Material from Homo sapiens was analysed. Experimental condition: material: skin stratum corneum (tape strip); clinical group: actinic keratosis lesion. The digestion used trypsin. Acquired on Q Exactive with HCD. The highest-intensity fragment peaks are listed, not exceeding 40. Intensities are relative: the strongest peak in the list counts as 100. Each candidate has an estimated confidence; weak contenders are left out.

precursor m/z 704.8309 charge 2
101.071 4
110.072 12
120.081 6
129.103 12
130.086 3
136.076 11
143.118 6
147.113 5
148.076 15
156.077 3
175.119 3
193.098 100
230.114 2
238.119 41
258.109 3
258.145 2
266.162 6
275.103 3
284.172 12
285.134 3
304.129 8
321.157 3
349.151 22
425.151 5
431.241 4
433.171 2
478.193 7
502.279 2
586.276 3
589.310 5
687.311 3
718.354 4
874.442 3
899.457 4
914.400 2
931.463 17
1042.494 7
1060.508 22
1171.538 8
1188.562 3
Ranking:
#1 [Carbamidomethyl]-YQEGGVESAFHK, probability 85%
#2 other, probability 15%
Chemical formula: C62H89N17O21; Explained intensity: 75%; Backbone bonds with an ion: 10 of 11; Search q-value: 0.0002; Source protein: Macrophage-capping protein (CAPG, P40121); Position in protein: 116-127; Measured neutral mass: 1407.647 Da
Annotated peaks:
ion	m/z
a1	193.098
y10	1060.508
b2	349.151
y9	931.463
H immonium	110.072
y2	284.172
y1-H2O	129.103
Y immonium	136.076
y11-NH3	1171.538
b3	478.193
y10-H2O	1042.494
y2-H2O	266.162
F immonium	120.081
y5	589.310
y1	147.113
y3	431.241
y6	718.354
Q immonium	101.071
a2	321.157
int. FH	285.134
int. QE	258.109
y11	1188.562
y11-NH3++	586.276
y8	874.442
y1-NH3	130.086
y4	502.279
int. QE-CO	230.114